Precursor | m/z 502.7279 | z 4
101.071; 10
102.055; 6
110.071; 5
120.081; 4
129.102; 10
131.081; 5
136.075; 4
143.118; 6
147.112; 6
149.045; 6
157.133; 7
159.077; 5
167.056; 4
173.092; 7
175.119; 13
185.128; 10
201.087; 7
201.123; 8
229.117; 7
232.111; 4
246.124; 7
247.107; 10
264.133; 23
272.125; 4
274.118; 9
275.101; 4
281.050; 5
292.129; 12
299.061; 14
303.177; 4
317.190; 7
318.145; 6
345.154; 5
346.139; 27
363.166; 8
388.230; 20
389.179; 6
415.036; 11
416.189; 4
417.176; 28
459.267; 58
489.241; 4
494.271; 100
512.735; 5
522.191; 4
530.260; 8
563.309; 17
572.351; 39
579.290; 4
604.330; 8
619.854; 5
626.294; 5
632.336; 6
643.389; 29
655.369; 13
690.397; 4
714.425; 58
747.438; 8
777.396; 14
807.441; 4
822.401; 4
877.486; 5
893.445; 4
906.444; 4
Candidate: ESHDAADQLQTWHADGAR, tentative, 60% or anything else, tentative, 40%
Observed mass: 2006.882 Da
Peak assignments:
- y1, 175.119
- y3, 303.177
- y5, 489.241
- y6, 626.294
- y9-NH3++, 512.735
- b5-H2O, 522.191
- a1, 102.055
- imm Q, 101.071
- imm H, 110.071

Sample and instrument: Protein cleavage by trypsin. Fragment spectra were generated by HCD and measured on Orbitrap Exploris 480.